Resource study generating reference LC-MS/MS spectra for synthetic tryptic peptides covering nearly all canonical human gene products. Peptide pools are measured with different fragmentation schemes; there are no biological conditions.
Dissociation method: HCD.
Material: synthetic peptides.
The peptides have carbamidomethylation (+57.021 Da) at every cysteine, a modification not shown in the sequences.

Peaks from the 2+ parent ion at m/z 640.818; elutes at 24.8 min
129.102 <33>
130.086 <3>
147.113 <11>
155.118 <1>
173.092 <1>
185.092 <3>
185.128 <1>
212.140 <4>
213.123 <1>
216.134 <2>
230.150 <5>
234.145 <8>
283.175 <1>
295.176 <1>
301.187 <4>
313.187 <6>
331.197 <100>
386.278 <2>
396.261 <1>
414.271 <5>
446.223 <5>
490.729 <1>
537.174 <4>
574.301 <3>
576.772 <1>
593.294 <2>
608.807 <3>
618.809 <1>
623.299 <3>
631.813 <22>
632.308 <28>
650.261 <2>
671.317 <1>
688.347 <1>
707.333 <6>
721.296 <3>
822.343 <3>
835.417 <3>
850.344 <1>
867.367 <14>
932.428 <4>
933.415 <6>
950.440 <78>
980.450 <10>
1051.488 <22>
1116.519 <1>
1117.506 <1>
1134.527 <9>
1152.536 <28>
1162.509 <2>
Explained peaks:
- 147.113: y1
- 234.145: y2
- 331.197: y3
- 446.223: y4
- 593.294: y5
- 707.333: y6
- 867.367: y7
- 980.450: y8
- 490.729: y8++
- 1051.488: y9
- 1152.536: y10
- 576.772: y10++
- 230.150: b2
- 301.187: b3
- 414.271: b4
- 574.301: b5
- 688.347: b6
- 835.417: b7
- 950.440: b8
- 1134.527: b10
- 129.102: y1-H2O
- 130.086: y1-NH3
- 216.134: y2-H2O
- 313.187: y3-H2O
- 850.344: y7-NH3
- 212.140: b2-H2O
- 213.123: b2-NH3
- 283.175: b3-H2O
- 396.261: b4-H2O
- 671.317: b6-NH3
- 932.428: b8-H2O
- 933.415: b8-NH3
- 1116.519: b10-H2O
- 1117.506: b10-NH3
- 386.278: a4
- 631.813: parent-H2O++
- 632.308: parent-NH3++
- 173.092: internal TA
- 185.092: internal PS
- 185.128: internal AL
- 537.174: internal CNFD
Call: KTALCNFDPSK - 0.99
Chemical formula: C55H89N15O18S
Calculated monoisotopic mass: 1279.6231 Da
Intensity explained: 96%
Bond coverage: 10 of 10